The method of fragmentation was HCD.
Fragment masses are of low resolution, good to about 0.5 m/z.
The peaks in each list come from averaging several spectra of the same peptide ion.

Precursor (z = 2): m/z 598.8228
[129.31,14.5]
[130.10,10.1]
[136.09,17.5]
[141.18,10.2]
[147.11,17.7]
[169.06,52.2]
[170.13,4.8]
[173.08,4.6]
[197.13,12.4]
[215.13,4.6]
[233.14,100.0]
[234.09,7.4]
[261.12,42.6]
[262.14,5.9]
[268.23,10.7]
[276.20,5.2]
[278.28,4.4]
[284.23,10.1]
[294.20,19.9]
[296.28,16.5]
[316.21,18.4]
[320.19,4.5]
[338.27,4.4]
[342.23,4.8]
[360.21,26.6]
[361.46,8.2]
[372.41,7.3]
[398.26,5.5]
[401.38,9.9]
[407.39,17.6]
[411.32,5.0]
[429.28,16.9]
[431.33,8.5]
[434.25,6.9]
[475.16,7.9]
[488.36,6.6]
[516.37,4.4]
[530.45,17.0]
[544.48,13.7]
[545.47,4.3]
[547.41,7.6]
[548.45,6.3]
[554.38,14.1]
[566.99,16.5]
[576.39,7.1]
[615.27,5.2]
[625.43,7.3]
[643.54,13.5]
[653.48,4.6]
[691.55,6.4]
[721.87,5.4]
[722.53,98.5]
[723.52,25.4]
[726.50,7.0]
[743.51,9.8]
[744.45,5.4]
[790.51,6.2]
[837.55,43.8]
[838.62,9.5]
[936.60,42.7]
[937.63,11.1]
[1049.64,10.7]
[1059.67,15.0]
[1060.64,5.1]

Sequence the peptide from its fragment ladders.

Precursor neutral mass is 1195.631 Da (m/z 598.8228, charge state 2+).

y-ion ladder, read starting at the C-terminus, from H2O plus a proton (19.018):
y1 147.11: +128.09 = K/Q
y2 294.20: +147.09 = F
y3 407.39: +113.19 = L/I
y4 554.38: +146.99 = F
y6 722.53: +168.15 = tentatively A + P, order unknown
y7 837.55: +115.02 = D
y8 936.60: +99.05 = V
y9 1049.64: +113.04 = L/I
What is left from the last y ion to MH+: 147.00 = perhaps F, or M(+15.99)

With a proton (1.007) as the starting point, the b ladder from the N-terminus reads:
b2 261.12: +260.11 = tentatively E + M, or F + L/I, or L/I + M(+15.99), or P + Y, order unknown
b3 360.21: +99.09 = V
b4 475.16: +114.95 = D
b ion 790.51: +315.35 = tentatively E + W, order unknown
Spacing between the final b ion and MH+ minus water: 388.12 = an unassigned stretch

Sequence with mass gaps: (147.00 Da)LVD(168.15 Da)FLF(K/Q). Mass does not tell L from I, so L stands for either.

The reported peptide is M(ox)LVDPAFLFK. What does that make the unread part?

147.00 Da is M(ox), whose residues add up to 147.035.
168.15 Da is PA, whose residues add up to 168.090.
The whole peptide comes to 1195.631 Da, against 1195.631 measured.

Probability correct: 99%
Ions assigned: a2 = 233.14; y6 = 722.53; y7 = 837.55; y8 = 936.60; b2 = 261.12; b3 = 360.21; y6 iso1 = 723.52; y2 = 294.20; y1 = 147.11; y3 = 407.39; y4 = 554.38; y8 iso1 = 937.63; y9 = 1049.64; y7 iso1 = 838.62; b4 = 475.16; b7 = 790.51; y2-H2O = 276.20; b3-H2O = 342.23; y9-H2O 2+ = 516.37